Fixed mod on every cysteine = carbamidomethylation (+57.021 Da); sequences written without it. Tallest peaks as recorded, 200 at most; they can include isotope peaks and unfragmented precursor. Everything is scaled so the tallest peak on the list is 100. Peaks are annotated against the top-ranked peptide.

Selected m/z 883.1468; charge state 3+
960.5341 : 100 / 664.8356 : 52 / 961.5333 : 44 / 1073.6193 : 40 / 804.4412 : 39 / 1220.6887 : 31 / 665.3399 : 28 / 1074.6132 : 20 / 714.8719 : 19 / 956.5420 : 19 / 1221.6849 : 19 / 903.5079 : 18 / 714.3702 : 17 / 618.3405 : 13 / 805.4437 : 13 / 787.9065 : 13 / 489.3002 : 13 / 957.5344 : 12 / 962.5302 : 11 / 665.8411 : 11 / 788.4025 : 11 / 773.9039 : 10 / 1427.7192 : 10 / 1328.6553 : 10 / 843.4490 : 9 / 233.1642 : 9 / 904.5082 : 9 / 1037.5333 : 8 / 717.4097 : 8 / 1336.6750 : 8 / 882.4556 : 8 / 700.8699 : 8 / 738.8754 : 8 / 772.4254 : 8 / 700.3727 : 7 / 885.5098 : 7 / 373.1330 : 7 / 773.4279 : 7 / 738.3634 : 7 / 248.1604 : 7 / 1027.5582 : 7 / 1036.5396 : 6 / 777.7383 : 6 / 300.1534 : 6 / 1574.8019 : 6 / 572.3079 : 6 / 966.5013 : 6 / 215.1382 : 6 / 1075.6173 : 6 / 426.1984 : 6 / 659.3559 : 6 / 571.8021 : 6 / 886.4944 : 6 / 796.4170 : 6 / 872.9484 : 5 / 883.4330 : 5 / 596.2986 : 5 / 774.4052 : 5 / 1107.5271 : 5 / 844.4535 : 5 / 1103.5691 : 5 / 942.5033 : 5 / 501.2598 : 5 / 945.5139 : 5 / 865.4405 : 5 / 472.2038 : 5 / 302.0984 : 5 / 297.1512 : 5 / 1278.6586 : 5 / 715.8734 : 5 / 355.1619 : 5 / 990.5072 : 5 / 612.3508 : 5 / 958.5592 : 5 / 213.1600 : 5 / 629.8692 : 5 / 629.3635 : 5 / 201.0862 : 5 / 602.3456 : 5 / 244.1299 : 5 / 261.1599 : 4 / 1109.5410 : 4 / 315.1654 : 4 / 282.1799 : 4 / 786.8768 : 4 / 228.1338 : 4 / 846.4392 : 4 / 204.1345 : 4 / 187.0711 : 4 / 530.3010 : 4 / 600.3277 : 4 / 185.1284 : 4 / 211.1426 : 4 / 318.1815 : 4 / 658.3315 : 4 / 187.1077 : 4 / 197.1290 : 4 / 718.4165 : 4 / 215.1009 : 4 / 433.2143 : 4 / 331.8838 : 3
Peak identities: 248.1604 (y2), 489.3002 (y5), 618.3405 (y6), 717.4097 (y7), 804.4412 (y8), 903.5079 (y9), 960.5341 (y10), 1073.6193 (y11), 1220.6887 (y12), 846.4392 (y17++), 244.1299 (b2), 501.2598 (b5), 629.3635 (b6), 843.4490 (b8), 956.5420 (b9), 1027.5582 (b10), 571.8021 (b11++), 1328.6553 (b13), 664.8356 (b13++), 1427.7192 (b14), 714.3702 (b14++), 1574.8019 (b15), 787.9065 (b15++), 872.9484 (b17++), 600.3277 (y6-H2O), 700.3727 (y7-NH3), 885.5098 (y9-H2O), 886.4944 (y9-NH3), 942.5033 (y10-H2O), 602.3456 (y12-NH3++), 185.1284 (internal IA), 187.0711 (internal AD), 187.1077 (internal VS), 197.1290 (internal LT-H2O), 213.1600 (internal VI), 215.1009 (internal DV), 215.1382 (internal LT), 233.1642 (internal FI-CO), 261.1599 (internal FI), 300.1534 (internal IAD), 302.0984 (internal DAD), 318.1815 (internal FIG), 373.1330 (internal ADAD), 572.3079 (b11++ isotope), 665.3399 (b13++ isotope), 665.8411 (b13++ 2nd isotope), 714.8719 (b14++ isotope), 718.4165 (y7 isotope), 788.4025 (b15++ isotope), 805.4437 (y8 isotope), 844.4535 (b8 isotope), 904.5082 (y9 isotope), 961.5333 (y10 isotope), 962.5302 (y10 2nd isotope), 1074.6132 (y11 isotope), 1075.6173 (y11 2nd isotope), 1221.6849 (y12 isotope)
Best hit: KDGSLKDVIADADVFIGVSVEGALTK
Assignment confidence: confident
Elemental formula: C117H195N29O40
Calculated mass: 2646.4116 Da
Precursor mass error: +2.6 ppm
Backbone bonds with an ion: 17 of 25
Protein: NADP-dependent malic enzyme (Conversion of malate into pyruvate) (BATR1942_12395, A0ABN3ZC88)
Organism: Bacillus atrophaeus
Residues whose order the peaks leave open: K1-D2, G3-L5, D7-V8, A12-D13, G22-L24, T25-K26

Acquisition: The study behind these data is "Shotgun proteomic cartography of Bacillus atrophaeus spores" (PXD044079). Origin (species): Bacillus atrophaeus ATCC 9372. Sample details: strain: ATCC 9372; material: spores; extract: SDS-PAGE single band, trypsin digest. enzyme=trypsin. The mass spectrometer used for acquisition was Q Exactive HF.